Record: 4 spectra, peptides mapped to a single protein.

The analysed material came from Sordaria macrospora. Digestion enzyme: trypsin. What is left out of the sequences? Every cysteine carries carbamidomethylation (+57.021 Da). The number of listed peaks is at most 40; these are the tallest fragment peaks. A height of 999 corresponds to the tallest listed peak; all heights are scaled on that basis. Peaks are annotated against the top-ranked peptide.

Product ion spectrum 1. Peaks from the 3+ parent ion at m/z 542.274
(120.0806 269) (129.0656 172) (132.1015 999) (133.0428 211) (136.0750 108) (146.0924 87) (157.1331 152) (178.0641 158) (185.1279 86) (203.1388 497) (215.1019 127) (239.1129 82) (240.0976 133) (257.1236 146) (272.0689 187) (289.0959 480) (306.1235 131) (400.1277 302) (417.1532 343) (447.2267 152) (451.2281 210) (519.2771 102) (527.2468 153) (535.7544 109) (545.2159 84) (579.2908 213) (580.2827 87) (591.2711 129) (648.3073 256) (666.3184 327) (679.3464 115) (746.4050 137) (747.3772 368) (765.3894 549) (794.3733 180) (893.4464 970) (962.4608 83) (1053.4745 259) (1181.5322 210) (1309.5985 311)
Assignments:
| m/z | ion |
|---|---|
| 132.1015 | y1 |
| 133.0428 | immonium C(cam) |
| 185.1279 | y2-H2O |
| 203.1388 | y2 |
| 215.1019 | b2 |
| 257.1236 | internal-QQ |
| 289.0959 | internal-QC |
| 417.1532 | internal-QCQ |
| 447.2267 | b8 2+ |
| 451.2281 | b4 |
| 527.2468 | b9 2+ |
| 545.2159 | internal-QCQQ |
| 579.2908 | b5 |
| 591.2711 | b10 2+ |
| 648.3073 | b6-H2O |
| 666.3184 | b6 |
| 747.3772 | b7-H2O |
| 765.3894 | b7 |
| 893.4464 | b8 |
| 1053.4745 | b9 |
| 1181.5322 | b10 |
| 1309.5985 | b11 |
First choice: VDVHQSVQCQQLAL [confident]

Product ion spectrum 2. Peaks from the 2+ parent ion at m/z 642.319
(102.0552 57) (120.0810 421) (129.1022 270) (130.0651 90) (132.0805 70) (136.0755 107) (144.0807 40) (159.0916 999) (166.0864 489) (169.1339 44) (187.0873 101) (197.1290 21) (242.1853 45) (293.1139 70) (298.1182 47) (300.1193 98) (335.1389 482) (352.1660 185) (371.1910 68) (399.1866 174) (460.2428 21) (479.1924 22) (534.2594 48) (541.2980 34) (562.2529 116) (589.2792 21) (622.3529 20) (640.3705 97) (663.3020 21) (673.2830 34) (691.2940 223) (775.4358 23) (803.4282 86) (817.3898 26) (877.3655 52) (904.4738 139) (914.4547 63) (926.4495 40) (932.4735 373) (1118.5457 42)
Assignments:
| m/z | ion |
|---|---|
| 102.0552 | immonium E |
| 120.0810 | immonium F |
| 136.0755 | immonium Y |
| 159.0916 | immonium W |
| 166.0864 | y1 |
| 242.1853 | b2 |
| 293.1139 | internal-YE |
| 300.1193 | internal-PSD |
| 352.1660 | y2 |
| 399.1866 | internal-PSDV |
| 479.1924 | internal-YEW |
| 541.2980 | b5 |
| 562.2529 | internal-PSDVY |
| 622.3529 | b6-H2O |
| 640.3705 | b6 |
| 691.2940 | internal-PSDVYE |
| 775.4358 | a7 |
| 803.4282 | b7 |
| 904.4738 | a8 |
| 914.4547 | b8-H2O |
| 932.4735 | b8 |
| 1118.5457 | b9 |
First choice: KLPSDVYEWF [confident]

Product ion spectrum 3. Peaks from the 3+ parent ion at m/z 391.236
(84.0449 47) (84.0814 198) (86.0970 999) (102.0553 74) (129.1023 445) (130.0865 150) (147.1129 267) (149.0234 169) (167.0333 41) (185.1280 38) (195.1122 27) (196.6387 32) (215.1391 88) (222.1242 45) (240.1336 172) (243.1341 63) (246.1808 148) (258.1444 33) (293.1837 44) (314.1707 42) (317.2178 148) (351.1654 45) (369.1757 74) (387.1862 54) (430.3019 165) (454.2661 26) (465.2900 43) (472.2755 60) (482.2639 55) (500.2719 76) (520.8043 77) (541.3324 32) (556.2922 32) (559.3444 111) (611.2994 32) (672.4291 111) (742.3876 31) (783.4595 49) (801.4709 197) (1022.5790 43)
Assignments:
| m/z | ion |
|---|---|
| 84.0449 | immonium E-H2O |
| 84.0814 | immonium K-NH3 |
| 86.0970 | immonium L/I |
| 102.0553 | immonium E |
| 129.1023 | y1-H2O |
| 130.0865 | y1-NH3 |
| 147.1129 | y1 |
| 185.1280 | internal-LA |
| 215.1391 | a2 |
| 240.1336 | internal-EK-H2O |
| 243.1341 | b2 |
| 246.1808 | y2 |
| 258.1444 | internal-EK |
| 314.1707 | internal-ELA |
| 317.2178 | y3 |
| 369.1757 | internal-EKE-H2O |
| 387.1862 | internal-EKE |
| 430.3019 | y4 |
| 465.2900 | y8 2+ |
| 472.2755 | a4 |
| 482.2639 | b4-H2O |
| 500.2719 | b4 |
| 520.8043 | y9-H2O 2+ |
| 541.3324 | y5-H2O |
| 559.3444 | y5 |
| 672.4291 | y6 |
| 783.4595 | y7-H2O |
| 801.4709 | y7 |
First choice: IEKEIELAVK [confident]

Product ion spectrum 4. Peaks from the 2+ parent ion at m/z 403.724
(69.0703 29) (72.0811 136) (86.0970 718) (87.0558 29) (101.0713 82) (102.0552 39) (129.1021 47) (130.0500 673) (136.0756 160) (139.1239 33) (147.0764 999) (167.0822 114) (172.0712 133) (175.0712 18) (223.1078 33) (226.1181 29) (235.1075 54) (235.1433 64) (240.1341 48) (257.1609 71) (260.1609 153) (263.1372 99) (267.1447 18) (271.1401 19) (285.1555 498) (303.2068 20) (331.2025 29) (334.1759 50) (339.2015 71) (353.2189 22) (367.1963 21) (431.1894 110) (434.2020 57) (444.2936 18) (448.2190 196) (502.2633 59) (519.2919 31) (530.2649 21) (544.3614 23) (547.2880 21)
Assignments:
| m/z | ion |
|---|---|
| 72.0811 | immonium V |
| 86.0970 | immonium L/I |
| 87.0558 | a1 |
| 101.0713 | immonium Q |
| 130.0500 | y1-NH3 |
| 136.0756 | immonium Y |
| 147.0764 | y1 |
| 172.0712 | b2 |
| 235.1433 | internal-YV-CO |
| 257.1609 | a3 |
| 260.1609 | y2 |
| 263.1372 | internal-YV |
| 267.1447 | b3-H2O |
| 285.1555 | b3 |
| 334.1759 | internal-GIY |
| 431.1894 | b4-NH3 |
| 448.2190 | b4 |
| 519.2919 | a5 |
| 530.2649 | b5-NH3 |
| 547.2880 | b5 |
First choice: NGIYVIQ [fairly confident]

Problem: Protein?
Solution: 5-methyltetrahydropteroyltriglutamate--homocysteine S-methyltransferase (SMACR_05345, A0A8S8ZWH3).

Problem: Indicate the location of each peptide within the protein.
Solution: KLPSDVYEWF (345-354), IEKEIELAVK (471-480), VDVHQSVQCQQLAL (576-589), NGIYVIQ (601-607).

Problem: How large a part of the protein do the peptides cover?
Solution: 5% (41 of 769 residues).